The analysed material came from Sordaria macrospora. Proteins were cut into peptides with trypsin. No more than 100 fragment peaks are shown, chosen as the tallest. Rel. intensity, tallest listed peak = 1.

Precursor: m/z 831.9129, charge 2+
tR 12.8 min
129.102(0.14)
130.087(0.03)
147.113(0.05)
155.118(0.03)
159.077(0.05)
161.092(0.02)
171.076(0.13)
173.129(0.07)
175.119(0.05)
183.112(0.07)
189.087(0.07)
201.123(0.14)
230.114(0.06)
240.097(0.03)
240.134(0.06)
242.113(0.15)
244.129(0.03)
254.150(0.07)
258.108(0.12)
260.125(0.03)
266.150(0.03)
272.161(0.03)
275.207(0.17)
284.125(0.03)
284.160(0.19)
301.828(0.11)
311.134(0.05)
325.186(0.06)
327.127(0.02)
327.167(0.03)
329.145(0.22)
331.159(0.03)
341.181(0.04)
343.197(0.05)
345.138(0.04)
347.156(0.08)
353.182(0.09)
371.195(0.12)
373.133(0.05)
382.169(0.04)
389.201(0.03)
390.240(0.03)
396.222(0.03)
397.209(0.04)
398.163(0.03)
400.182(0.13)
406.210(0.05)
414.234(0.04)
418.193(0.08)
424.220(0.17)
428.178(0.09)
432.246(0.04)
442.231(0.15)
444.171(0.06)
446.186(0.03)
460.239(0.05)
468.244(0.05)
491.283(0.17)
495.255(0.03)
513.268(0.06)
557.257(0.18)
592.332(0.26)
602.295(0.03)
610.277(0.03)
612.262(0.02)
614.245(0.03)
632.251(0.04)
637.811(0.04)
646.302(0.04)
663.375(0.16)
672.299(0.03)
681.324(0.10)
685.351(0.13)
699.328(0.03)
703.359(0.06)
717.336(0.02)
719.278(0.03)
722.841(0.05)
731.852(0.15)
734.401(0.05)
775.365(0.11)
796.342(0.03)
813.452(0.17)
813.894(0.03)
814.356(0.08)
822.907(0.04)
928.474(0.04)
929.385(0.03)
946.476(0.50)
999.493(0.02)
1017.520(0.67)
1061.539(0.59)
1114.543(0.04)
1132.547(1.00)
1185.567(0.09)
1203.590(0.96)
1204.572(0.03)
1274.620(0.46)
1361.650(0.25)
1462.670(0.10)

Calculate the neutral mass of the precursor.
That works out to 1661.811 Da: (m/z − 1.00728) × 2.

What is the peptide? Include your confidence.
{"LSTSAAN[Deamidated]ADPAATTDKK": "99%"}

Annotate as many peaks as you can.
129.102 y1-H2O, 130.087 y1-NH3, 147.113 y1, 159.077 internal SA, 161.092 internal ST-CO, 171.076 internal ST-H2O, 173.129 a2, 183.112 b2-H2O, 189.087 internal ST, 201.123 b2, 230.114 internal SAA, 240.134 internal PAA, 242.113 internal TSA-H2O, 244.129 internal DK, 258.108 internal AAN[Deamidated], 260.125 internal TSA, 275.207 y2, 284.125 internal ADP, 284.160 b3-H2O, 329.145 internal AAN[Deamidated]A, 331.159 internal TSAA, 341.181 internal PAAT, 345.138 internal SAAN[Deamidated], 347.156 internal STSA, 371.195 b4-H2O, 373.133 internal AN[Deamidated]AD, 389.201 b4, 390.240 y3, 432.246 a5, 442.231 b5-H2O, 460.239 b5, 491.283 y4, 513.268 b6-H2O, 557.257 internal PAATTD, 592.332 y5, 602.295 y12++, 637.811 y13++, 646.302 b7, 663.375 y6, 681.324 y14++, 699.328 b8-H2O, 717.336 b8, 722.841 y15-H2O++, 731.852 y15++, 734.401 y7, 775.365 y16++, 813.452 y8-H2O, 814.356 b9-H2O, 822.907 p-H2O++, 928.474 y9-H2O, 946.476 y9, 999.493 y10-H2O, 1017.520 y10, 1114.543 y11-H2O, 1132.547 y11, 1185.567 y12-H2O, 1203.590 y12, 1274.620 y13, 1361.650 y14

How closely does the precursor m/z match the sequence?
The calculated m/z is 831.9127, so the error is +0.3 ppm.

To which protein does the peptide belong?
Uncharacterized protein (SMACR_01839, A0A8S9A0M4), residues 61 to 77.